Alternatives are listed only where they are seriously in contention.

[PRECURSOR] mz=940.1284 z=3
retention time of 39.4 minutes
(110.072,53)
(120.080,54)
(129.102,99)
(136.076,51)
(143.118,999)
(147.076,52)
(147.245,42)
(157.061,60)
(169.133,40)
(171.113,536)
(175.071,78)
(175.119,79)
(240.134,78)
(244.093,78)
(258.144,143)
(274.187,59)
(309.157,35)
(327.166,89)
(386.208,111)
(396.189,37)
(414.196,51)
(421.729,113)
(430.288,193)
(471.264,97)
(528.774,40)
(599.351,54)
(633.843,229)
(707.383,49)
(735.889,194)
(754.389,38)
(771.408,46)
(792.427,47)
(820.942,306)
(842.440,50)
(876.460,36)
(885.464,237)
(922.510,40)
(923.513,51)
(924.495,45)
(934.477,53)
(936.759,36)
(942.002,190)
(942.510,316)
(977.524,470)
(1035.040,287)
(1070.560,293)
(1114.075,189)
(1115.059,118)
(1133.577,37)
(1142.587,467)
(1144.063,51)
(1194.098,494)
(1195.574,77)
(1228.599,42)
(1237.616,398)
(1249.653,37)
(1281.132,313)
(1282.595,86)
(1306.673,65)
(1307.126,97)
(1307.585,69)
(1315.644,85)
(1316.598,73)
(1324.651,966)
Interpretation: AVSSSCGSADALEGLGFPLDVAPEDVRR - secure
Chemical formula: C119H192N34O43S; Monoisotopic mass: 2817.3603 Da; Error: +1.1 ppm; Share of listed intensity explained: 87%; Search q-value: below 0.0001; Protein: Anthranilate phosphoribosyltransferase (trpD, B2ULG6); Location: 312-339; Taxon: Akkermansia muciniphila
Peaks accounted for: immonium F at 120.080; a2 at 143.118; int. SS-CO at 147.076; int. SS-H2O at 157.061; b2 at 171.113; int. SS at 175.071; y1 at 175.119; b3-H2O at 240.134; b3 at 258.144; b4-H2O at 327.166; y6++ at 386.208; b5-H2O at 414.196; y7++ at 421.729; y3 at 430.288; y8++ at 471.264; y9++ at 528.774; y11++ at 633.843; y12++ at 707.383; y13++ at 735.889; y6-NH3 at 754.389; y6 at 771.408; y14++ at 792.427; y15++ at 820.942; y7 at 842.440; y16-H2O++ at 876.460; y16++ at 885.464; y8-H2O at 923.513; y8-NH3 at 924.495; y17++ at 942.002; y17++ 13C at 942.510; y18++ at 977.524; y19++ at 1035.040; y20++ at 1070.560; y21++ at 1114.075; y22-H2O++ at 1133.577; y22++ at 1142.587; y23++ at 1194.098; y24-H2O++ at 1228.599; y24++ at 1237.616; y11-NH3 at 1249.653; y25++ at 1281.132; y26-H2O++ at 1315.644; y26++ at 1324.651

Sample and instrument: The sample material stems from Akkermansia muciniphila ATCC BAA-835. Sample details: strain: MucT (ATCC BAA-835); material: cells; medium: basal medium; treatment: vehicle control; time: 21 h. The proteins had been digested by trypsin. For these measurements the instrument was Orbitrap Exploris 480 and fragmentation was done by HCD.